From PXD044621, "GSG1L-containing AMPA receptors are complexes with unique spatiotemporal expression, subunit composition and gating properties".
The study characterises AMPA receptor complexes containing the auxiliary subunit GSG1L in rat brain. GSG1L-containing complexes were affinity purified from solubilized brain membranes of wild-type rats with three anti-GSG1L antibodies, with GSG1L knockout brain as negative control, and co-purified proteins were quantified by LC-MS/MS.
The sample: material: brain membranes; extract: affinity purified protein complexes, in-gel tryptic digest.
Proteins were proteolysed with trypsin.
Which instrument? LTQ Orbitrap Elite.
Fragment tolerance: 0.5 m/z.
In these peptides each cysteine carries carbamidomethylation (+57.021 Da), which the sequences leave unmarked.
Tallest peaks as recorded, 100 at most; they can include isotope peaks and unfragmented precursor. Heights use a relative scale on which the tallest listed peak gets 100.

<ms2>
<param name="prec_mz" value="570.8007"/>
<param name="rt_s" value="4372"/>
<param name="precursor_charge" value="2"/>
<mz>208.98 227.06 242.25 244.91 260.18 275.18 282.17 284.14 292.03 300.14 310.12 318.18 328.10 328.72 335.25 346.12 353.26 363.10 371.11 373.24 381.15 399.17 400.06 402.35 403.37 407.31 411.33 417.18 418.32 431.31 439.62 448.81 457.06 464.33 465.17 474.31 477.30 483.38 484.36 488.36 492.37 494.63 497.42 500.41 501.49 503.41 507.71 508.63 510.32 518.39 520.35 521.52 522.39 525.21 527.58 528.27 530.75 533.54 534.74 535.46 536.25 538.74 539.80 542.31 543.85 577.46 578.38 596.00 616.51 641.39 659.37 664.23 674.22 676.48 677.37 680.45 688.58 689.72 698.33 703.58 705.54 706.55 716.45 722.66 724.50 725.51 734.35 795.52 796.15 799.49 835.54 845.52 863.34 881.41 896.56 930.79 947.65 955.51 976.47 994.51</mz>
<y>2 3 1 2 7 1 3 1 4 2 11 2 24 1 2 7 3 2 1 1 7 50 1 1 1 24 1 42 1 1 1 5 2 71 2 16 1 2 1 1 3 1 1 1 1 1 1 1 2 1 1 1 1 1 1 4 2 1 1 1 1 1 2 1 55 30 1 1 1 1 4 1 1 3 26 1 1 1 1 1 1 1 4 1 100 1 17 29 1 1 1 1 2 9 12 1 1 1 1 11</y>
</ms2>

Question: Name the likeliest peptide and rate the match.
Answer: [Formyl]-ESTAFLGFLK
Probability: 0.90

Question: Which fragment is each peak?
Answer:
mz,ion
227.06,b2-H2O
260.18,y2
328.10,b3-H2O
346.12,b3
399.17,b4-H2O
400.06,b4-H2O iso1
407.31,y3
417.18,b4
418.32,b4 iso1
448.81,y8^2
464.33,y4
465.17,y4 iso1
492.37,y9^2
577.46,y5
578.38,y5 iso1
659.37,b6-H2O
677.37,b6
716.45,b7-H2O
724.50,y6
725.51,y6 iso1
734.35,b7
795.52,y7
863.34,b8-H2O
881.41,b8
896.56,y8
994.51,b9

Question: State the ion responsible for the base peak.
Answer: The peak at m/z 724.50 belongs to y6, i.e. the last 6 residues (FLGFLK), charge 1+.

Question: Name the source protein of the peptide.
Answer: Autophagy-related protein 9A (Atg9a, Q5FWU3), residues 572 to 581; it is shared, with other genes numbering 1.

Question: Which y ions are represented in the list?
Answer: y2, y3, y4, y5, y6, y7, y8 and y9.

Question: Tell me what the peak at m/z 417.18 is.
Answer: The signal at m/z 417.18 is annotated b4: the first 4 residues (ESTA), charge 1+.